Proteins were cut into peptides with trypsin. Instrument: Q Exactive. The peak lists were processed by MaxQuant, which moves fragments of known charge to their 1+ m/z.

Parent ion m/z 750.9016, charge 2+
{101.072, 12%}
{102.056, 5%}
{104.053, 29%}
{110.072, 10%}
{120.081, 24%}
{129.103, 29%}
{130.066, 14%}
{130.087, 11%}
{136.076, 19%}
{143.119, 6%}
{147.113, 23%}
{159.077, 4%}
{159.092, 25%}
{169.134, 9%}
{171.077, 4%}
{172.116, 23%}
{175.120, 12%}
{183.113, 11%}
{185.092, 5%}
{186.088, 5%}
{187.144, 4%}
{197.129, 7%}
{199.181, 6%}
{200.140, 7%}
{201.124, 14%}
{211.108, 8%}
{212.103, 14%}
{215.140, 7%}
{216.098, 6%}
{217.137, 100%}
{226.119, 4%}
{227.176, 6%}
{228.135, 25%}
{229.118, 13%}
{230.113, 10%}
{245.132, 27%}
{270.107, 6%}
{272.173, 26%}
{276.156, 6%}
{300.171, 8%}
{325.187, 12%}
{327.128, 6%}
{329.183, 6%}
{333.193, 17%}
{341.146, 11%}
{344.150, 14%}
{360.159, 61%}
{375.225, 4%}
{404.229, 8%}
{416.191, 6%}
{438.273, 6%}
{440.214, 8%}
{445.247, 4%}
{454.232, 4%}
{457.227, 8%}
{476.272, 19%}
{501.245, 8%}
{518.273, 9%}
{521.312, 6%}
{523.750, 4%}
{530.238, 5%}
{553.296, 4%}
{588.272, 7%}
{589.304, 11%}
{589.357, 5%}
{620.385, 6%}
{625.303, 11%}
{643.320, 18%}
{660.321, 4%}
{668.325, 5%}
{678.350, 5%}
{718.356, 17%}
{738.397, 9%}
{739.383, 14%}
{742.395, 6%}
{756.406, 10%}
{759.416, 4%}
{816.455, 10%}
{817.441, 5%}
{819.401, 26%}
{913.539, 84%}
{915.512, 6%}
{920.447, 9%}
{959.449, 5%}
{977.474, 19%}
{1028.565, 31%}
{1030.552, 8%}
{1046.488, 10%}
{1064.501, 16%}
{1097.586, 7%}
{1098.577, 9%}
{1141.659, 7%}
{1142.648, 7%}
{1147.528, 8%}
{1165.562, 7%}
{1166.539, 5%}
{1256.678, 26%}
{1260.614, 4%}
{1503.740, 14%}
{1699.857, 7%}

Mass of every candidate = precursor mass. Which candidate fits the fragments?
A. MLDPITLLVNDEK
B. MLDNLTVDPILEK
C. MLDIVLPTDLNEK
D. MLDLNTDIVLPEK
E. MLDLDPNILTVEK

E, that is, MLDLDPNILTVEK.

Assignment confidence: 0.99
Peaks accounted for: 217.137 = a2; 913.539 = y8; 360.159 = b3; 1028.565 = y9; 129.103 = y1-H2O; 104.053 = imm. M; 245.132 = b2; 1256.678 = y11; 147.113 = y1; 476.272 = y4; 325.187 = internal PNI; 130.087 = y1-NH3; 457.227 = internal LDLD; 440.214 = internal LDPN; 1141.659 = y10; 588.272 = b5; 276.156 = y2; 742.395 = precursor-NH3 2+; 438.273 = internal PNIL; 327.128 = internal DPN; 102.056 = imm. E; 589.357 = y5; 375.225 = y3